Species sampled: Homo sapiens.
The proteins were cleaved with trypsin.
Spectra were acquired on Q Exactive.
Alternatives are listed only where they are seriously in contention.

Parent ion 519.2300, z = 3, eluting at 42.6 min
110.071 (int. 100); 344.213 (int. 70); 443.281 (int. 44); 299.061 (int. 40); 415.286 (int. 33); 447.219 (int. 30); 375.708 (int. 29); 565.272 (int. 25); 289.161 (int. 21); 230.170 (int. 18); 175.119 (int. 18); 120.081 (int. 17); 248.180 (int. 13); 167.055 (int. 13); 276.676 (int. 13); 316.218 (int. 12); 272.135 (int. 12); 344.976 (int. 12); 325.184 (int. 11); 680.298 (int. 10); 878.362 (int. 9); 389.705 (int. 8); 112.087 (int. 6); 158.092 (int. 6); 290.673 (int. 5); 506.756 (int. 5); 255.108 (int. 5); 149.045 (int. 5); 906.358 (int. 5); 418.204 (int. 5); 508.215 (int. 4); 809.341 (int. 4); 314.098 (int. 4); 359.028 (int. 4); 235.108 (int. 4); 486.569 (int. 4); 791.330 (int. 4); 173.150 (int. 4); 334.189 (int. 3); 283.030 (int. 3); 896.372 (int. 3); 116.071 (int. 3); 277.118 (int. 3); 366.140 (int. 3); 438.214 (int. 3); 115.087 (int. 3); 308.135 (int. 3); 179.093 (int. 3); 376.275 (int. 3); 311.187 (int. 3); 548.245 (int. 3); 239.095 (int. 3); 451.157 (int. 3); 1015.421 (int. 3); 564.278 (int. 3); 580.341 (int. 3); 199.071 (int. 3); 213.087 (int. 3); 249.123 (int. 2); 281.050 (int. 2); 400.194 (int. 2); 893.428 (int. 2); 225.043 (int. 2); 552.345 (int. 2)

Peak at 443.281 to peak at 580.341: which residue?
They sit 137.060 apart, and that matches histidine (H) (residue mass 137.059).

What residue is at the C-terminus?
Arginine, written R.

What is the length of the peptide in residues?
Residues: 10.

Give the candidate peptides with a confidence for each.
[+229.1629]-NVHS[+79.9663]EDFENR
Assignment confidence: high
Lower-ranked matches: none in contention

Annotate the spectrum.
175.119 y1, 289.161 y2, 418.204 y3, 565.272 y4, 680.298 y5, 809.341 y6, 344.213 b1, 443.281 b2, 580.341 b3, 290.673 b3^2, 158.092 y1-NH3, 272.135 y2-NH3, 400.194 y3-H2O, 548.245 y4-NH3, 791.330 y6-H2O, 878.362 y7-H3PO4, 1015.421 y8-H3PO4, 508.215 y8-H3PO4^2, 325.184 b4-H3PO4^2, 389.705 b5-H3PO4^2, 893.428 b6-H3PO4, 447.219 b6-H3PO4^2, 316.218 a1, 415.286 a2, 552.345 a3, 486.569 parent-H3PO4^3, 249.123 internal FE-CO, 277.118 internal FE, 110.071 immonium H, 112.087 immonium R-NH3, 120.081 immonium F, 230.170 tag ion

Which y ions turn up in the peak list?
y1, y2, y3, y4, y5 and y6.

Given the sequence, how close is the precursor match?
The deviation from the calculated m/z of 519.2295 is +0.9 ppm.

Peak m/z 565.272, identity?
mz=565.272; ion=y4; description=the last 4 residues (FENR), charge 1+

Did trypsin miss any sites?
None were missed.